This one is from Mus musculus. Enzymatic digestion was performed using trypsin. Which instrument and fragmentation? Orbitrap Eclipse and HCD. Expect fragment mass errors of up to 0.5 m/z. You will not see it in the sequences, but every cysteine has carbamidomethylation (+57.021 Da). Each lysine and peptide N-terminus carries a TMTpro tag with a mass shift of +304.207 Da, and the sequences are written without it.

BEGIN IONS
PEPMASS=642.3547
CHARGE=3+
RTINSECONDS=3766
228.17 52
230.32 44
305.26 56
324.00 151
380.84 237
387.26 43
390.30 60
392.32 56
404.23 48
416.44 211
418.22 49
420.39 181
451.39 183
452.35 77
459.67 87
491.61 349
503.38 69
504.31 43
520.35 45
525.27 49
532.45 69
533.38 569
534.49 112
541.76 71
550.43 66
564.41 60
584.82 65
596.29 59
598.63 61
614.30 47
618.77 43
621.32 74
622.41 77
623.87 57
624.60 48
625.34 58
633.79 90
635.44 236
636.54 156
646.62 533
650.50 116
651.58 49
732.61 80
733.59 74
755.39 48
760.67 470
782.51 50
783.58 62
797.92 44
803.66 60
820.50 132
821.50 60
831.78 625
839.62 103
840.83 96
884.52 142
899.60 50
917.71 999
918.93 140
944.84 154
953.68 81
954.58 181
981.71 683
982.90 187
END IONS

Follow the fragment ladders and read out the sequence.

Given a precursor m/z of 642.3547 and a charge of 3+, the neutral mass equals 1924.042 Da.

y ladder as read from the C-terminus, with water plus a proton (19.018) as the base:
y? 390.30: +371.28 = residues left unassigned
y? 503.38: +113.08 = L/I
y? 650.50: +147.12 = F
y? 884.52: +234.02 = possibly A + Y, or F + S, or H + P, or M(+15.99) + S
y? 981.71: +97.19 = P
Subtracting the last y ion from MH+: 943.34 = residues left unassigned

b ions, from the N-terminus, starting at a proton (1.007):
b1 420.39: +419.38 = D with the terminal +304.21
b2 533.38: +112.99 = L/I
b3 646.62: +113.24 = L/I
b4 760.67: +114.05 = N
b5 831.78: +71.11 = A
b6 944.84: +113.06 = L/I

Combined: DLLNALP[gap 234.02]FL[gap 371.28]. These steps give only the mass of each gap. L = Leu or Ile.

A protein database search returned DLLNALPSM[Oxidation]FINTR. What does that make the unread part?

234.02 = SM[Oxidation] (calculated 234.067)
371.28 = NTR (calculated 371.192)
Its calculated mass is 1924.041 Da, and the precursor gives 1924.042.

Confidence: almost certain, 99%
Interpreted peaks:
324.00: b3²⁺
390.30: y3
416.44: b5²⁺
420.39: b1
491.61: y8²⁺
503.38: y4
533.38: b2
534.49: b2 M+1
646.62: b3
650.50: y5
651.58: y5 M+1
732.61: a4
760.67: b4
803.66: a5
831.78: b5
884.52: y7
944.84: b6
981.71: y8
982.90: y8 M+1